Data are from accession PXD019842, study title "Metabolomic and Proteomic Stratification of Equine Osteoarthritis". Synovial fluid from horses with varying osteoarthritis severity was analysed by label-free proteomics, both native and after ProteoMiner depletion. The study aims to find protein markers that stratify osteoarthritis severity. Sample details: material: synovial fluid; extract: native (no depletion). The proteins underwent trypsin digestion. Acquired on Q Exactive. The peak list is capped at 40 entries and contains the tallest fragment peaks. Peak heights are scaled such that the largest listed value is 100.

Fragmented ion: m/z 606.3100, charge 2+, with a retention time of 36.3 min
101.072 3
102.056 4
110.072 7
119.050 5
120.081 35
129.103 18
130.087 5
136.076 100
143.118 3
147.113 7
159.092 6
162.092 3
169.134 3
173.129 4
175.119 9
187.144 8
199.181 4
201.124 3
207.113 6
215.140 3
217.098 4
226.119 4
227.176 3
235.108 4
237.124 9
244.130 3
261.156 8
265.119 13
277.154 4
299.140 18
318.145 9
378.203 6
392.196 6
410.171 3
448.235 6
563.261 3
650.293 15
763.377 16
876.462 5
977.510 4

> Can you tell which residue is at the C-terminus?
R = arginine.

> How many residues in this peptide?
10 residues in total.

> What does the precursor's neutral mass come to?
Mass (neutral) 1210.605 Da, computed as (m/z − 1.00728) × 2.

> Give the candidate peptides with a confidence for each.
FSTLLSDC(+57.02)IR
ID confidence: 99%

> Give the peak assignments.
175.119 -> y1 | 448.235 -> y3 | 563.261 -> y4 | 650.293 -> y5 | 763.377 -> y6 | 876.462 -> y7 | 977.510 -> y8 | 235.108 -> b2 | 217.098 -> b2-H2O | 318.145 -> b3-H2O | 207.113 -> a2 | 120.081 -> immonium F

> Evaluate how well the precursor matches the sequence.
The theoretical m/z is 606.3081, which gives an error of +3.2 ppm.

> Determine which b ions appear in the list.
b2.

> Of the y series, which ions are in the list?
y1, y3, y4, y5, y6, y7 and y8.